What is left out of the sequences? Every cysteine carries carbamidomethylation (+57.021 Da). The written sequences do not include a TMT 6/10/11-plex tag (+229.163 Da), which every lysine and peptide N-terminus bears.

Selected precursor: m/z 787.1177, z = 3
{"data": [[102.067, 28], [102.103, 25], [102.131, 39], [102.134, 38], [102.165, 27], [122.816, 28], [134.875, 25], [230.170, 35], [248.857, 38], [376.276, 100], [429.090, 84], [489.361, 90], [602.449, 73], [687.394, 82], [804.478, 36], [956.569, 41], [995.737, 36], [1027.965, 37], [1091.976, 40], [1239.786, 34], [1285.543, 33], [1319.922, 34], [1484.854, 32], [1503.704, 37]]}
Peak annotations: 230.17 intact tag | 376.28 y1 | 489.36 y2 | 602.45 y3 | 687.39 b4 | 956.57 b7
Candidates, best first:
1. TNELVLGLEDDDTLLLK	probable, 90%
Mods: only the fixed ones
Formula: C99[13C]8H181N21[15N]2O35
Precursor error: +0.6 ppm
Intensity explained: 39%
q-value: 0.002
Protein match: Similar to chromosome 2 open reading frame 76 (C13h2orf76, A0ABK0LPJ9)
Protein's organism: Rattus norvegicus
Precursor neutral mass: 2358.331 Da
Residues whose order the peaks leave open: T1-L4, V5-G7, L8-L14

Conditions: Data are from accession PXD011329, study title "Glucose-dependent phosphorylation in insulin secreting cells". Organism(s): Rattus norvegicus. Experimental condition: strain: INS-1E; material: cell lysate; medium: Krebs-Ringer bicarbonate HEPES buffer; multiplexed conditions: high glucose 16.7 mM and low glucose 2.5 mM at 5, 30 and 60 min. Peptides were generated by digestion with trypsin. Acquisition was done on LTQ Orbitrap Elite.